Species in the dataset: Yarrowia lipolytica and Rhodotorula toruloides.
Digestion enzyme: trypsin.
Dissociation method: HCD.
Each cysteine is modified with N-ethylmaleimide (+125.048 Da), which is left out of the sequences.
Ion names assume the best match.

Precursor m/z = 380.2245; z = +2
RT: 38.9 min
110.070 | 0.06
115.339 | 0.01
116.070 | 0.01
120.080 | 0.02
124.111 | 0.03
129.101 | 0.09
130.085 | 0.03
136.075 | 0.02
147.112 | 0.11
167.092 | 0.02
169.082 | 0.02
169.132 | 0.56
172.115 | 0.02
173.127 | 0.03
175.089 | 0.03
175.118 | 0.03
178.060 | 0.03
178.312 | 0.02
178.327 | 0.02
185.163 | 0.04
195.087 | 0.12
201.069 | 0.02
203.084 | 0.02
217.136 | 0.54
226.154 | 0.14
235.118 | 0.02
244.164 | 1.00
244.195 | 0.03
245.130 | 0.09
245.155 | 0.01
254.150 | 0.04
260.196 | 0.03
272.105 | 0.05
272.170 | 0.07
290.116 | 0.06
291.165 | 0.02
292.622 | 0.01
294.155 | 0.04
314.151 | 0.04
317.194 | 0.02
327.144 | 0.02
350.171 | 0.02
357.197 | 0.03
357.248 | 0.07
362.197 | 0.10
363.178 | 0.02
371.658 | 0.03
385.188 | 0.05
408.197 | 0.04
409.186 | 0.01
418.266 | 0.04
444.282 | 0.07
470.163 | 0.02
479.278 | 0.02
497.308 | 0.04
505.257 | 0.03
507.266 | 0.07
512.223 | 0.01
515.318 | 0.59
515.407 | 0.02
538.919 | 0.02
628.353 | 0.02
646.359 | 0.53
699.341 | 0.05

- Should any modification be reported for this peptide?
  No.

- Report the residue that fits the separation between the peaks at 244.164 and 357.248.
  Spacing 113.084 -> leucine or isoleucine (L/I), residue mass 113.084.

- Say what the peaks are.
  - y1, 147.112
- y2, 244.164
- y3, 357.248
- y4, 444.282
- y5, 515.318
- b2, 245.130
- y1-H2O, 129.101
- y1-NH3, 130.085
- y2-H2O, 226.154
- y5-H2O, 497.308
- b4-H2O, 385.188
- a2, 217.136

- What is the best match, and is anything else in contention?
  MLASLPK
Match confidence: 90%
Other candidates: LMASLPK - 5%

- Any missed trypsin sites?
  None were missed.

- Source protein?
  RHTO0S03e08548g1_1 (RHTO0S_03e08548g, A0A061AL85, Rhodotorula toruloides), residues 584 to 590; number of other genes with the same peptide: 2.

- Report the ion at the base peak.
  The ion y2 accounts for m/z 244.164: the last 2 residues (PK), charge 1+.

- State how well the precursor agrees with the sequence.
  The theoretical m/z is 380.2253, which gives an error of -2.1 ppm.